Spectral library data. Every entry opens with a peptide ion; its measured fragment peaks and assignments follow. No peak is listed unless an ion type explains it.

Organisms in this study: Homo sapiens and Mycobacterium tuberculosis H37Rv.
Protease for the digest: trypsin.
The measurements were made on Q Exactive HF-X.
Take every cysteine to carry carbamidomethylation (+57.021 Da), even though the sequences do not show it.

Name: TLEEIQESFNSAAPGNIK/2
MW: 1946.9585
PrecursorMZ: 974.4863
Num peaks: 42
101.071 4 Q immonium
120.081 2 F immonium
129.102 3 y1-H2O
147.113 5 y1
187.144 24 a2
197.129 2 b2-H2O
215.139 24 b2
241.082 5 int(EE-H2O)
242.149 3 int(IQ)
243.134 4 int(LE)
258.108 5 int(QE)
259.092 15 int(EE)
260.196 3 y2
269.125 7 int(PGN)
326.171 6 b3-H2O
344.180 14 b3
345.142 2 int(QES)
371.192 4 int(EIQ)
372.176 9 int(LEE)
382.208 10 int(PGNI)
431.261 5 y4
445.229 4 a4
455.213 9 b4-H2O
473.224 22 b4
511.288 5 y5-NH3
528.314 100 y5
558.314 4 a5
568.297 5 b5-H2O
586.309 5 b5
599.349 19 y6
670.390 7 y7
714.366 2 b6
757.422 7 y8
871.463 9 y9
1018.528 8 y10
1105.564 24 y11
1216.599 3 y12-H2O
1234.604 16 y12
1344.649 3 y13-H2O
1345.642 12 y13-NH3
1362.662 14 y13
1475.742 5 y14
Posterior probability: 0.99